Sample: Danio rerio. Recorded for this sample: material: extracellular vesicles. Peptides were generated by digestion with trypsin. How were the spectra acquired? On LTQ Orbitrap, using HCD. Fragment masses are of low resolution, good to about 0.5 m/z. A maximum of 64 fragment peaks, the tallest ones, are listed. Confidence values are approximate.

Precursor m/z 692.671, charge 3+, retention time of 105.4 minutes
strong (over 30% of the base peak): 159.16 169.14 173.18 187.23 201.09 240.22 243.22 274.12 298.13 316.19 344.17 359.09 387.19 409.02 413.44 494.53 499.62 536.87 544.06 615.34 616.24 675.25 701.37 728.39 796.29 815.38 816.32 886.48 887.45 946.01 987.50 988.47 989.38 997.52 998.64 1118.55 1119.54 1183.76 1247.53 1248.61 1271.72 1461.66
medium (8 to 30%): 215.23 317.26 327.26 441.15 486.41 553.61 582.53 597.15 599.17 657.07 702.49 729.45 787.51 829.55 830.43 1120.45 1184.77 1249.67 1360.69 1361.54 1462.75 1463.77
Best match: VSADLETIQ[+0.9840]MTASLAMHEK (confidence 80%)
Precursor neutral mass: 2074.991 Da
Explained peaks:
ion	m/z
a(2)	159.16
y(11)	1247.53
y(5) or b(6)	615.34
b(2) or b(4)^2	187.23
y(9)	987.50
y(8)	886.48
y(10)	1118.55
y(3)	413.44
y(7)	815.38
y(14)^2	796.29
y(8) iso1	887.45
b(2)-H2O	169.14
y(6)	728.39
y(13) or b(14)	1461.66
y(9)^2	494.53
b(13)^2	675.25
y(12)	1360.69
b(8)	829.55
b(5)	486.41
y(12) iso1	1361.54